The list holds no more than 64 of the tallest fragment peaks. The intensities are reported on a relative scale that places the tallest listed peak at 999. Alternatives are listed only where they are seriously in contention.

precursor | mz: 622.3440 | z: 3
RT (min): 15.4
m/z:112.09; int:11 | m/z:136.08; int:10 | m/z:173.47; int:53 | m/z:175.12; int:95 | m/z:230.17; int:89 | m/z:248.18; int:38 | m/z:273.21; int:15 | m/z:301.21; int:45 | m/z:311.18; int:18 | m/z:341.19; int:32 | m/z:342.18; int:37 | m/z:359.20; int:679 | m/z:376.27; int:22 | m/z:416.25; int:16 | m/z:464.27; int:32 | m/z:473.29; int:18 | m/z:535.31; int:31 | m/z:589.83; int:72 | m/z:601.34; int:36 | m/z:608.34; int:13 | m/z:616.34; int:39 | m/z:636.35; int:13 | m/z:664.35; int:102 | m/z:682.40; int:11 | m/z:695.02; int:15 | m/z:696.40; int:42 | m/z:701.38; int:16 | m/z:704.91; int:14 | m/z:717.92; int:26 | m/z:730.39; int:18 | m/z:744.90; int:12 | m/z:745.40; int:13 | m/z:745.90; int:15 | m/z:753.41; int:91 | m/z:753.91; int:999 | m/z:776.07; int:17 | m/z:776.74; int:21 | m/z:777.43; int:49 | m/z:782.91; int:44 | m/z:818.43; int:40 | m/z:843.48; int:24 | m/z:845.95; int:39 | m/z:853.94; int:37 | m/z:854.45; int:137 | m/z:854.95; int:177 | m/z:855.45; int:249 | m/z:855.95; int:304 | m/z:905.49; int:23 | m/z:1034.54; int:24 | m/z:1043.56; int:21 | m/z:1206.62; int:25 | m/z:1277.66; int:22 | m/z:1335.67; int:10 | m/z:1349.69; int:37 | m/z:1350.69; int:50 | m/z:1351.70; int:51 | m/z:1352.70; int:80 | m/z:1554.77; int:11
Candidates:
#1 (+229.16)-AYAELQEK(+229.16)DPSR, near certain
Formula: C76[13C]8H135N19[15N]2O26
Error: +0.3 ppm
Matched intensity: 60%
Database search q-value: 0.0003
Protein match: DJ-1/PfpI domain-containing protein (CTHT_0033250, G0S5K2)
Position in protein: 112-123
Residues the ladder does not order: P10-S11
Labelled peaks: 753.91 is b9++, 359.20 is y3, 664.35 is b4, 175.12 is y1, 230.17 is intact tag, 777.43 is b5, 301.21 is b1, 782.91 is y11++, 696.40 is b8++, 616.34 is precursor-H2O+++, 845.95 is b11++, 342.18 is y3-NH3, 601.34 is y8++, 464.27 is b2, 341.19 is y3-H2O, 535.31 is b3, 1034.54 is b7, 905.49 is b6, 730.39 is int(QEK(+229.16)D), 473.29 is int(K(+229.16)D), 701.38 is y10++, 416.25 is y5++, 745.90 is b9-NH3++ 13C, 273.21 is a1, 745.40 is b9-NH3++, 636.35 is a4, 112.09 is Imm-R-NH3, 136.08 is Imm-Y

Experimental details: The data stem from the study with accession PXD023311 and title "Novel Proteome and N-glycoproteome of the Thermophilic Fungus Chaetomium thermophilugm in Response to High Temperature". The sample material stems from Thermochaetoides thermophila. Recorded for this sample: strain: CGMCC 3.17990; material: mycelium; medium: CCM medium; time: 3 days growth; temperature: 30, 50 and 55 °C mixed in one TMT set; fraction: 13. Enzymatic digestion was performed using trypsin. Which instrument and fragmentation? Q Exactive Plus and HCD.